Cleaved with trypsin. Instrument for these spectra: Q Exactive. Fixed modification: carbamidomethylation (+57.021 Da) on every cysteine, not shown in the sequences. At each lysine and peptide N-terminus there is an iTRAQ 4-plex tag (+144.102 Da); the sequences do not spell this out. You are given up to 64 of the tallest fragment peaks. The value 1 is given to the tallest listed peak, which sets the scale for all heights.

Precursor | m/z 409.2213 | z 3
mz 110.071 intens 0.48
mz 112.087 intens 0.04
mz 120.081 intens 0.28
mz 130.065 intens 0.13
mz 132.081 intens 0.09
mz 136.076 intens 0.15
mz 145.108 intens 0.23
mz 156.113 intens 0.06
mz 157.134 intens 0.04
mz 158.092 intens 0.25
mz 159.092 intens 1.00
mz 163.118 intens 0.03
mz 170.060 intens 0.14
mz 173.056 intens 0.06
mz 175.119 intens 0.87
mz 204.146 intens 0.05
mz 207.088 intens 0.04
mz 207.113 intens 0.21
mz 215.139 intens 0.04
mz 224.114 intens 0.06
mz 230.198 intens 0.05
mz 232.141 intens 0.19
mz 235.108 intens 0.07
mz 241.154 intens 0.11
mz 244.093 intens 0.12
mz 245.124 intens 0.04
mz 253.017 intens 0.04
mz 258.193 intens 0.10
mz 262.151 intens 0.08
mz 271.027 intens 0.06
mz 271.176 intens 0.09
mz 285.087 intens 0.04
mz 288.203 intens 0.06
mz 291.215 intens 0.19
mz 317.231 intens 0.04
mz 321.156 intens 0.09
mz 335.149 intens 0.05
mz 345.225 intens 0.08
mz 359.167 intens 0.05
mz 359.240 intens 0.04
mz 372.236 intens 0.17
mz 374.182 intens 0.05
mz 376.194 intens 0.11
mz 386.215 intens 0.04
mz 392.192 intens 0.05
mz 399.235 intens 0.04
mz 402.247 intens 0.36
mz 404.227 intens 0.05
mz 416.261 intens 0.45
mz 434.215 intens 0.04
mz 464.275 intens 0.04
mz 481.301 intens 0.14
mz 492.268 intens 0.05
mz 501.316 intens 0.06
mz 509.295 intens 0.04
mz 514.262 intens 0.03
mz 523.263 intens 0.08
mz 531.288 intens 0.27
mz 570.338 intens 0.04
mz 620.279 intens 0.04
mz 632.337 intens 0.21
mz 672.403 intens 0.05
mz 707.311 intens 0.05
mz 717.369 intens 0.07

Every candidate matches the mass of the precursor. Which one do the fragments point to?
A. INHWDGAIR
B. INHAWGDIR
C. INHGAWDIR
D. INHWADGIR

Choice A (INHWDGAIR).

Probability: 99%
Assignments:
110.071 → imm(H)
112.087 → imm(R-NH3)
145.108 → intact tag
158.092 → y1-NH3
159.092 → imm(W)
173.056 → internal-DG
175.119 → y1
230.198 → a1
244.093 → internal-DGA
258.193 → b1
271.176 → y2-NH3
288.203 → y2
359.240 → y3
372.236 → b2
399.235 → y4-NH3
416.261 → y4
434.215 → b6++
481.301 → a3
492.268 → b3-NH3
509.295 → b3
514.262 → y5-NH3
531.288 → y5
717.369 → y6